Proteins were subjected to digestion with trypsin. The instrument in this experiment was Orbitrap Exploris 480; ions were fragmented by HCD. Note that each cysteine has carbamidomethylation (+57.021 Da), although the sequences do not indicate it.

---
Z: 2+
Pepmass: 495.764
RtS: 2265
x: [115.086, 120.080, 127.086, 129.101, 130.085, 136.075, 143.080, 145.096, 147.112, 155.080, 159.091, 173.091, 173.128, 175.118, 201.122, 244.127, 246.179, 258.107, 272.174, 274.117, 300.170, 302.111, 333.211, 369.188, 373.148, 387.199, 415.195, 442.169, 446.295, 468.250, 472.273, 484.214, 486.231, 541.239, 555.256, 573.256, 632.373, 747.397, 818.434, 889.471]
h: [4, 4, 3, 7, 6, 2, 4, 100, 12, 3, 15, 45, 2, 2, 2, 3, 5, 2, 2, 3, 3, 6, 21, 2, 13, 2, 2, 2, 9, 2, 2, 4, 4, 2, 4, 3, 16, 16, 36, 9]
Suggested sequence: TAADWLSVK (0.99)
Formula: C45H71N11O14; Intensity explained: 92%; Bond coverage: 8 of 8; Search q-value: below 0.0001
Peak assignments: [(147.112, "y1"), (246.179, "y2"), (333.211, "y3"), (446.295, "y4"), (632.373, "y5"), (747.397, "y6"), (818.434, "y7"), (889.471, "y8"), (173.091, "b2"), (244.127, "b3"), (129.101, "y1-18"), (130.085, "y1-17"), (155.080, "b2-18"), (145.096, "a2"), (115.086, "int(AA-28)"), (143.080, "int(AA)"), (173.128, "int(LS-28)"), (201.122, "int(LS)"), (258.107, "int(AAD)"), (272.174, "int(WL-28)"), (274.117, "int(DW-28)"), (300.170, "int(WL)"), (302.111, "int(DW)"), (369.188, "int(WLS-18)"), (373.148, "int(ADW)"), (387.199, "int(WLS)"), (415.195, "int(DWL)"), (486.231, "int(ADWL)"), (159.091, "W immonium")]